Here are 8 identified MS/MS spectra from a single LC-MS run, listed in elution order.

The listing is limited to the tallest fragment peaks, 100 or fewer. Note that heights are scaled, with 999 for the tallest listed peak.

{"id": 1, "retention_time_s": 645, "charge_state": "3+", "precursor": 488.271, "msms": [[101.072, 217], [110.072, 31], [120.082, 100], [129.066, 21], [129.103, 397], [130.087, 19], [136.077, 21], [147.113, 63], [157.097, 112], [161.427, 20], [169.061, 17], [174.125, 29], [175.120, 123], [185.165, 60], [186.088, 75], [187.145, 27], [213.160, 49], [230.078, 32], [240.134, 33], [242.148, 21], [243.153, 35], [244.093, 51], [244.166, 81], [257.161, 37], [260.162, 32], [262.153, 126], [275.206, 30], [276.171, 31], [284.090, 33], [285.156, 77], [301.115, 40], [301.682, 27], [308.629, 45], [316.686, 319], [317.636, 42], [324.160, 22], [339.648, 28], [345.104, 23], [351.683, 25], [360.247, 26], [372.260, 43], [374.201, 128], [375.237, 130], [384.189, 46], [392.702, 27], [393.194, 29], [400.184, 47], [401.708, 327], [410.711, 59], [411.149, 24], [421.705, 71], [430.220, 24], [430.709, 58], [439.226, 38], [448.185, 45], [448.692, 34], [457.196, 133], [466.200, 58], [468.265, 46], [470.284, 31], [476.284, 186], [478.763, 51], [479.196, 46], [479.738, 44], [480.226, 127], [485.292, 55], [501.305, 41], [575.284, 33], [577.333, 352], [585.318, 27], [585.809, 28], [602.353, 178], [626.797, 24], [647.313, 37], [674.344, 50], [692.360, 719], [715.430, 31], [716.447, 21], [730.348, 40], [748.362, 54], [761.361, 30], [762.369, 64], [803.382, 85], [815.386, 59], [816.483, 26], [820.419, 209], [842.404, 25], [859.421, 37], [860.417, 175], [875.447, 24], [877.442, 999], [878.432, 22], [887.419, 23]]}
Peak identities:
imm(Q): 101.072
imm(F): 120.082
y1-H2O: 129.103
y1-NH3: 130.087
y1: 147.113
y4-H2O 2+: 242.148
y2: 244.166
b2: 276.171
y5 2+: 301.682
b6 2+: 324.160
y3: 372.260
y4: 501.305
y5-NH3: 585.318
y11-NH3 2+: 585.809
y5: 602.353
b6: 647.313
y6: 715.430
b7-H2O: 730.348
b7: 748.362
y7: 816.483
Best match: FKQAGDTLTEKPK
Assignment confidence: 90%
Other contenders: none
PTMs: none
Calculated mass: 1461.7827 Da
Neutral mass: 1461.791 Da
Likely co-fragmented peptide: VGQDTTLSR [z=2] - b2 157.097, y1 175.120, y2 262.153, b3 285.156, y3 375.237, b4 400.184, y4 476.284, y5 577.333, y6 692.360, y7 820.419, y8 877.442

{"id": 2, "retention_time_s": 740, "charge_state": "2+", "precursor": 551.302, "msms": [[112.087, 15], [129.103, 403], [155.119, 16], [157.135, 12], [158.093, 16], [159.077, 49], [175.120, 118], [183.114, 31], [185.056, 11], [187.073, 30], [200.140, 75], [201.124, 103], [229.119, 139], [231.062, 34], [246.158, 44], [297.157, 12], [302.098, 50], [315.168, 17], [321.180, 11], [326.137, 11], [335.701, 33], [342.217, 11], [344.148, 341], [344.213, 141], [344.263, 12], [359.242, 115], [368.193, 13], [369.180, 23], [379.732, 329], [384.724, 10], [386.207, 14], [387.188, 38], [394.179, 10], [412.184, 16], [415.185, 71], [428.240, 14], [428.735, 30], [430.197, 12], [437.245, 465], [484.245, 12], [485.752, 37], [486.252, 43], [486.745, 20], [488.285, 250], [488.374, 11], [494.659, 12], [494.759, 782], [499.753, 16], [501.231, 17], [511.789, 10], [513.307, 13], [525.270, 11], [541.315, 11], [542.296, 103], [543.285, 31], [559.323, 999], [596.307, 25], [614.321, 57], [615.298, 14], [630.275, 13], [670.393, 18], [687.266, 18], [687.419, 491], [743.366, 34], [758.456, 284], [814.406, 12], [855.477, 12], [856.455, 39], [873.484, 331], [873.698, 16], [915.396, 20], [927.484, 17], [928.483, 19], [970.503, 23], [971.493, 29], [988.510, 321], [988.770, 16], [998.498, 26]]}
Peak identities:
imm(R-NH3): 112.087
y1-NH3: 158.093
internal DA-CO: 159.077
y1: 175.120
internal DA: 187.073
internal AK: 200.140
a2: 201.124
b2: 229.119
internal DD: 231.062
y2: 246.158
internal DDA: 302.098
internal DAK: 315.168
b3-H2O: 326.137
y6-NH3 2+: 335.701
y3-NH3: 342.217
b3: 344.148
y6 2+: 344.213
y3: 359.242
y7 2+: 379.732
internal DAKA: 386.207
a4: 387.188
b4: 415.185
y8-H2O 2+: 428.240
y8-NH3 2+: 428.735
internal DDAK: 430.197
y8 2+: 437.245
y9-H2O 2+: 485.752
y9-H2O 2+ iso1: 486.252
y4: 488.285
y9 2+: 494.759
b5-H2O: 525.270
y5-H2O: 541.315
prec-H2O 2+: 542.296
b5: 543.285
y5: 559.323
b6-H2O: 596.307
b6: 614.321
y6-NH3: 670.393
y6: 687.419
b7: 743.366
y7: 758.456
y8-H2O: 855.477
y8: 873.484
b9: 927.484
b9 iso1: 928.483
y9-H2O: 970.503
y9-NH3: 971.493
y9: 988.510
Best match: IDDAKAELAR
Assignment confidence: 99%
Other contenders: none
PTMs: none
Calculated mass: 1100.5826 Da
Neutral mass: 1100.589 Da

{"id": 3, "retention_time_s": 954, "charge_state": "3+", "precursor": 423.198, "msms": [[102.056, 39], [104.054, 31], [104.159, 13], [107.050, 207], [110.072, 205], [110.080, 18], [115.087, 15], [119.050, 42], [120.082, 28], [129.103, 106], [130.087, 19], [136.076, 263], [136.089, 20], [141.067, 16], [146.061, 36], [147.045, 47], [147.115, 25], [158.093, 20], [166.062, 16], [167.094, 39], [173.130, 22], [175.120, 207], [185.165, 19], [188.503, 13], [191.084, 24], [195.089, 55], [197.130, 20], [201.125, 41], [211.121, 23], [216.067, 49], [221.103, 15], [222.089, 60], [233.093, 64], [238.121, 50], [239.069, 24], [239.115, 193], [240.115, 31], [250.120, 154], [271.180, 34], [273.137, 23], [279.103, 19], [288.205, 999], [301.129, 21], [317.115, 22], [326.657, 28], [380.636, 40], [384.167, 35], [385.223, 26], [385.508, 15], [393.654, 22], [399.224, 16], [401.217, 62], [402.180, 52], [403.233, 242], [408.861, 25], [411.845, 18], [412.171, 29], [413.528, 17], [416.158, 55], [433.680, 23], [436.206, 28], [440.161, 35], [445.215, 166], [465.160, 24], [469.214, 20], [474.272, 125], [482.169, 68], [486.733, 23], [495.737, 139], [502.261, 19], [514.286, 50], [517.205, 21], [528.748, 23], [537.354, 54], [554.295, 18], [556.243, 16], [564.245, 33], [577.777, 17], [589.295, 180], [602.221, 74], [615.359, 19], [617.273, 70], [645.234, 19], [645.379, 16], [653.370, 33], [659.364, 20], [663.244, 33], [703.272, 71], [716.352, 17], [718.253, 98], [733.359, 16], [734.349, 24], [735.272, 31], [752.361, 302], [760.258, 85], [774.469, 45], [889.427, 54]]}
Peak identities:
imm(H): 110.072
imm(Y): 136.076
y1-NH3: 158.093
y1: 175.120
internal TH-CO: 211.121
internal TH-H2O: 221.103
internal TH: 239.115
a2: 250.120
y2-NH3: 271.180
internal HY-CO: 273.137
y2: 288.205
internal HY: 301.129
internal YTH-H2O: 384.167
y3-H2O: 385.223
internal YTH: 402.180
y3: 403.233
internal HYD: 416.158
y7-H2O 2+: 436.206
y7 2+: 445.215
y4: 474.272
y8-H2O 2+: 486.733
y8 2+: 495.737
internal THYD: 517.205
y5: 589.295
y6-H2O: 734.349
y6: 752.361
y7: 889.427
Best match: NYTHYDADIR
Assignment confidence: 99%
Other contenders: none
PTMs: none
Calculated mass: 1266.5629 Da
Neutral mass: 1266.572 Da

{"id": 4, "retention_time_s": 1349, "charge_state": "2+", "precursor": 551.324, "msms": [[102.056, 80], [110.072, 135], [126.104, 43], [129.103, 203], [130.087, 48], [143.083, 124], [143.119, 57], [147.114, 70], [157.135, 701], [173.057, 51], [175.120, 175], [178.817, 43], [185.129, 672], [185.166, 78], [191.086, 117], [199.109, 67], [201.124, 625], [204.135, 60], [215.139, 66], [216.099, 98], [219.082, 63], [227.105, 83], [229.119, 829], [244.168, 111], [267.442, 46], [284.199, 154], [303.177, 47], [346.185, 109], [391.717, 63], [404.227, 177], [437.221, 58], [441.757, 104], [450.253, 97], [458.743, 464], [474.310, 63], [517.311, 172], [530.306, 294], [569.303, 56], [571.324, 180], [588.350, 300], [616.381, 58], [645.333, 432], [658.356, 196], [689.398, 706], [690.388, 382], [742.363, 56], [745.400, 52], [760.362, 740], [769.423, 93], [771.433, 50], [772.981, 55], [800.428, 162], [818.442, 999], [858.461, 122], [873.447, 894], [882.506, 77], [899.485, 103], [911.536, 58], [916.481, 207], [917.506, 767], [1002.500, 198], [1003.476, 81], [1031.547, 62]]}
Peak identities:
imm(E): 102.056
a2: 157.135
y1: 175.120
b2: 185.129
b3: 284.199
y2: 303.177
y3: 404.227
y8-H2O 2+: 450.253
y4: 517.311
y5-NH3: 571.324
y5: 588.350
y6: 689.398
y7-H2O: 800.428
y7: 818.442
y8: 917.506
Best match: ALVETALTQR
Assignment confidence: 99%
Other contenders: none
PTMs: none
Calculated mass: 1100.6190 Da
Neutral mass: 1100.633 Da
Likely co-fragmented peptide: VEIDDALNGR [z=2] - b2 229.119, y3 346.185, y5 530.306, y6 645.333, y7 760.362, y8 873.447

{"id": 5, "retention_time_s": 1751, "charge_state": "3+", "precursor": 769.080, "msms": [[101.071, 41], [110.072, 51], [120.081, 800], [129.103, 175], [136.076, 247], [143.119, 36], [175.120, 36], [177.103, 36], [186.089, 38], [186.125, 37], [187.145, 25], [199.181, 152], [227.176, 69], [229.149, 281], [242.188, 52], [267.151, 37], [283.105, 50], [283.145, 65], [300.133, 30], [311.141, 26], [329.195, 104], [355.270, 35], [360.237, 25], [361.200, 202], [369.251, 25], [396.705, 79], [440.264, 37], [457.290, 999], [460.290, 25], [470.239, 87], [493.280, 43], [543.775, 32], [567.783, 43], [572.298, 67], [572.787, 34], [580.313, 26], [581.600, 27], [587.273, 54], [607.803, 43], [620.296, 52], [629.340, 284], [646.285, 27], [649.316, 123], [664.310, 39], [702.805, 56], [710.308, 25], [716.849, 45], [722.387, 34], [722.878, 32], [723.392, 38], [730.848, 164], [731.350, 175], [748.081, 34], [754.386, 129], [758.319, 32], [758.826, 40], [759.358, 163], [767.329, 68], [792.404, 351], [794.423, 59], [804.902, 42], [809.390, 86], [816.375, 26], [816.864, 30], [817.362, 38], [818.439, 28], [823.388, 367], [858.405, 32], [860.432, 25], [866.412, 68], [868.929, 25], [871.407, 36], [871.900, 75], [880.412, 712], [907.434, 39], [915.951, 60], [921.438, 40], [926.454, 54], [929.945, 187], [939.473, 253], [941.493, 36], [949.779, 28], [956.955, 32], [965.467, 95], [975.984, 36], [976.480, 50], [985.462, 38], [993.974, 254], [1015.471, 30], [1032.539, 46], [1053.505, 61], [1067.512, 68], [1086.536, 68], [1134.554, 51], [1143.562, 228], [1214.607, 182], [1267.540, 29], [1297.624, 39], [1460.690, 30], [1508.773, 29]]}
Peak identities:
imm(Q): 101.071
imm(F): 120.081
y1: 175.120
b2: 242.188
y3-H2O: 329.195
b3: 355.270
y4: 460.290
y14-CH4SO 2+: 722.387
y14 2+: 754.386
y15 2+: 804.902
y7: 818.439
y16-NH3 2+: 860.432
y16 2+: 868.929
y17 2+: 926.454
y18 2+: 975.984
y18 2+ iso1: 976.480
y19 2+: 1032.539
Best match: LKLVDQTPGGAFM[Oxidation]LDKDLATR
Assignment confidence: 90%
Other contenders: none
PTMs: oxidation on M13
Calculated mass: 2304.2148 Da
Neutral mass: 2304.218 Da

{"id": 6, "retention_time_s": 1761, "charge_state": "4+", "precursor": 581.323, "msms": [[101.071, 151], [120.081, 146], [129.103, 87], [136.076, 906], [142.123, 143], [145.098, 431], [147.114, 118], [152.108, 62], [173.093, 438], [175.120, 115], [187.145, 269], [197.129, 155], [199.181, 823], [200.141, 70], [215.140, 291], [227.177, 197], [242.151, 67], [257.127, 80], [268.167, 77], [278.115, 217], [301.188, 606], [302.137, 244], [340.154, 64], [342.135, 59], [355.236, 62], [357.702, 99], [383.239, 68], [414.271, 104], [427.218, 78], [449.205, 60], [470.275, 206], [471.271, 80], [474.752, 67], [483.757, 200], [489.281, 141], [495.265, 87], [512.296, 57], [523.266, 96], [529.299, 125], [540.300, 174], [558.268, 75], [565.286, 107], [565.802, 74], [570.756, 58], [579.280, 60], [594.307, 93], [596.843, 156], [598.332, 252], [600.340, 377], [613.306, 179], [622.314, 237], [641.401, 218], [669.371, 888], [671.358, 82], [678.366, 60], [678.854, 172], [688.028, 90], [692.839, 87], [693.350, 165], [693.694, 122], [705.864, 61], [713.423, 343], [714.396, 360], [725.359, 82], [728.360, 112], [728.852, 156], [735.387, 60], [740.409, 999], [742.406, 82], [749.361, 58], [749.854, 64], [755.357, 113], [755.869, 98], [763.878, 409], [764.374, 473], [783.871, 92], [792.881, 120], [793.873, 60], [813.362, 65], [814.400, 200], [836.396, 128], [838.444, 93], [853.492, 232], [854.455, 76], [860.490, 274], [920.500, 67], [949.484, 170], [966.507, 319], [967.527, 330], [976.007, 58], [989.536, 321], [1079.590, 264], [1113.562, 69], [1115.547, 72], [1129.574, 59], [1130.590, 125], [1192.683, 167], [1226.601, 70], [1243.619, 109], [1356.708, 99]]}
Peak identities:
imm(Q): 101.071
y1-H2O: 129.103
imm(Y): 136.076
y1: 147.114
a2: 199.181
b2: 227.177
b3: 355.236
y3: 383.239
y4: 470.275
internal QQVR: 512.296
b9 2+: 540.300
y10 2+: 565.802
b10 2+: 596.843
y5: 598.332
y6: 669.371
b11 2+: 678.366
b12 2+: 735.387
y7: 740.409
y8: 853.492
b15-NH3 2+: 854.455
y16 2+: 920.500
y9: 967.527
y17-NH3 2+: 976.007
b9: 1079.590
y10-NH3: 1113.562
y10: 1130.590
b10: 1192.683
Best match: IIQQVRPDEIYNLAAQSHVK
Assignment confidence: 99%
Other contenders: none
PTMs: none
Calculated mass: 2321.2492 Da
Neutral mass: 2321.263 Da
Likely co-fragmented peptide: TAEFLADIPGK [z=2] - b2 173.093, y3 301.188, b3 302.137, y4 414.271, b4 449.205, y5 529.299, y6 600.340, y7 713.423, y8 860.490, y9 989.536

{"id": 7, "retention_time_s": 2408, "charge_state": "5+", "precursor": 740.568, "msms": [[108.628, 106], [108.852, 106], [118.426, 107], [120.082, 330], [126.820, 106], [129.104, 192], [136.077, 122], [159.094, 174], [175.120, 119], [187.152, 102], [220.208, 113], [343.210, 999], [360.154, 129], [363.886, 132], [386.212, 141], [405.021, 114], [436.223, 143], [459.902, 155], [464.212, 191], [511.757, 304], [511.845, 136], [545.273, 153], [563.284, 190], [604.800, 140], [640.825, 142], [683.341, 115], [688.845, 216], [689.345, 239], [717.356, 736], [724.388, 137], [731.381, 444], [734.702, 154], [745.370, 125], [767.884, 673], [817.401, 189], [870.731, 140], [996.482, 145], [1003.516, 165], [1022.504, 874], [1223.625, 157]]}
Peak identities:
imm(F): 120.082
imm(Y): 136.077
imm(W): 159.094
y1: 175.120
internal TSGN: 360.154
a5: 436.223
b5: 464.212
y8 2+: 511.757
y14 3+: 545.273
b6: 563.284
y9 2+: 604.800
y11 2+: 688.845
y11 2+ iso1: 689.345
b8: 717.356
y13 2+: 767.884
y14 2+: 817.401
y8: 1022.504
Best match: AGATYVGPNETFTNAVTSGNIVTGPAWPAHPQWMR
Assignment confidence: 90%
Other contenders: none
PTMs: none
Calculated mass: 3697.7736 Da
Neutral mass: 3697.804 Da

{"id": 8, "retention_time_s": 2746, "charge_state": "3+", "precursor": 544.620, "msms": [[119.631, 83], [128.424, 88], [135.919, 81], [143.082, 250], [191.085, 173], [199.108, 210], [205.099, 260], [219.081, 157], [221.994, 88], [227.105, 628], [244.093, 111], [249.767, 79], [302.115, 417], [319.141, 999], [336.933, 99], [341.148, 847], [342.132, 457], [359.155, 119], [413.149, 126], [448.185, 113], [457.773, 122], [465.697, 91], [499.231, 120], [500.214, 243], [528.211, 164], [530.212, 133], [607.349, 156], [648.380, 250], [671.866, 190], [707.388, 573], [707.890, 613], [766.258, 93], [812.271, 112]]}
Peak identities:
a2: 191.085
b2: 219.081
y8 2+: 457.773
y11 2+: 607.349
y12 2+: 671.866
y13 2+: 707.388
y13 2+ iso1: 707.890
Best match: SMAEALDAALAAWRR
Assignment confidence: 90%
Other contenders: none
PTMs: none
Calculated mass: 1630.8250 Da
Neutral mass: 1630.838 Da

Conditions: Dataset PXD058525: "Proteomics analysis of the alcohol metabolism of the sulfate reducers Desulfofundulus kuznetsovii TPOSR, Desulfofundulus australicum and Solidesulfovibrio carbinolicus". Sample conditions: material: cells; genotype: wild type; treatment: electron donor: methanol; dose: 20 mM; medium: sulfate basal medium with cobalt and vitamin B12; time: mid-exponential phase. Protease used: trypsin. Instrument: Orbitrap Exploris 480 (fragmentation by HCD).